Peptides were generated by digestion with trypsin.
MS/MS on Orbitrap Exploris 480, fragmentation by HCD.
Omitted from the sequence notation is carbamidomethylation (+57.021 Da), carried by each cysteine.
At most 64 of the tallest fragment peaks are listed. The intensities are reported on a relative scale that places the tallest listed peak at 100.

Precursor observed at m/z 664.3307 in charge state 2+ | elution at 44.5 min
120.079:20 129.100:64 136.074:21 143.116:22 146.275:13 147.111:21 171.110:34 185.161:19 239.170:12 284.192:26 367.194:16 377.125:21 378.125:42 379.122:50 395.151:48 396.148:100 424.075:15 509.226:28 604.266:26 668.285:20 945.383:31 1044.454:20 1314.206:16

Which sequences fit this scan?
1. VALVNYGEDYGK - 99%

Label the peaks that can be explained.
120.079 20 none
129.100 64 y1-H2O
136.074 21 Imm-Y
143.116 22 a2
146.275 13 none
147.111 21 y1
171.110 34 b2
185.161 19 none
239.170 12 none
284.192 26 b3
367.194 16 y3
377.125 21 none
378.125 42 none
379.122 50 none
395.151 48 none
396.148 100 none
424.075 15 none
509.226 28 none
604.266 26 none
668.285 20 y6
945.383 31 y8
1044.454 20 y9
1314.206 16 none

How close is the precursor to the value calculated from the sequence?
The computed m/z is 664.3301; the error is therefore +1.0 ppm.

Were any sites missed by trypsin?
Count: 0.

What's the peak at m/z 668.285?
The peak at m/z 668.285 comes from y6, that is, the last 6 residues (GEDYGK), charge 1+.

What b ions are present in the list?
b2 and b3.